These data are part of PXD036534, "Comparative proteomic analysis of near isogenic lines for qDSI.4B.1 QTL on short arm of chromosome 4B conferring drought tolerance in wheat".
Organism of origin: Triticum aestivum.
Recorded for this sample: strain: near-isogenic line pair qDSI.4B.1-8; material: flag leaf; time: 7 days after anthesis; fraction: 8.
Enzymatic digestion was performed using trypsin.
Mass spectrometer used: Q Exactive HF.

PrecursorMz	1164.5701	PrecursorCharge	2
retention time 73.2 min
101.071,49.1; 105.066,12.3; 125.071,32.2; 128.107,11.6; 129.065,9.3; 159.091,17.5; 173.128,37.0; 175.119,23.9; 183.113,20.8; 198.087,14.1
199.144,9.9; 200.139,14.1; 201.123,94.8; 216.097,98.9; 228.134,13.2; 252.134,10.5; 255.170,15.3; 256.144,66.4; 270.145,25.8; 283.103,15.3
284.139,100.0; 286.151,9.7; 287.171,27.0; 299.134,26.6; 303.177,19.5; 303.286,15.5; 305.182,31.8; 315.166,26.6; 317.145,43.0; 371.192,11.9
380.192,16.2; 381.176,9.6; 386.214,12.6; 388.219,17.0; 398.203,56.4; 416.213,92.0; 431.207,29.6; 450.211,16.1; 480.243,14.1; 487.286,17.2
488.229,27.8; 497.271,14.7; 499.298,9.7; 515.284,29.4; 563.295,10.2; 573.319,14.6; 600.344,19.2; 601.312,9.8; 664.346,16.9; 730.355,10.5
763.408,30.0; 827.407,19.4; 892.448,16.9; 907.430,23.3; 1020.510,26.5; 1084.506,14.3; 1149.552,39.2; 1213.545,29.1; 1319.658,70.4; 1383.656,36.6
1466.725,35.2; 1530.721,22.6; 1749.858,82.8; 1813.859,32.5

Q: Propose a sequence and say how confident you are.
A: VTSQVPWFGIEQEYTLM(ox)QR, 99%

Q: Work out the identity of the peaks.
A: 201.123 = b2, 416.213 = b4, 1749.858 = y14-CH4SO, 1319.658 = y11-CH4SO, 398.203 = b4-H2O, 101.071 = immonium Q, 317.145 = internal-TSQ, 1149.552 = y9-CH4SO, 173.128 = a2, 1383.656 = y11, 1466.725 = y12-CH4SO, 1813.859 = y14, 763.408 = y6-CH4SO, 431.207 = internal-PWF, 515.284 = b5, 1213.545 = y9, 488.229 = internal-PWFG, 315.166 = internal-SQV, 299.134 = internal-TSQ-H2O, 1020.510 = y8-CH4SO, 270.145 = b3-H2O, 175.119 = y1, 907.430 = y14++, 1530.721 = y12, 183.113 = b2-H2O, 303.177 = y2, 827.407 = y6, 600.344 = y5-CH4SO, 159.091 = immonium W, 487.286 = a5, 388.219 = a4, 892.448 = y7-CH4SO, 664.346 = y5, 450.211 = y3, 497.271 = b5-H2O, 1084.506 = y8, 386.214 = y3-CH4SO, 371.192 = internal-IEQ, 730.355 = internal-PWFGIE, 563.295 = y4, 601.312 = internal-PWFGI, 499.298 = y4-CH4SO, 286.151 = y2-NH3

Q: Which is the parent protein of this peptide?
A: Glutamine synthetase (CFC21_025865, A0A9R1EK83), residues 174 to 192; number of other genes with the same peptide: 2.

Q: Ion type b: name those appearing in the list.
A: b2, b4 and b5.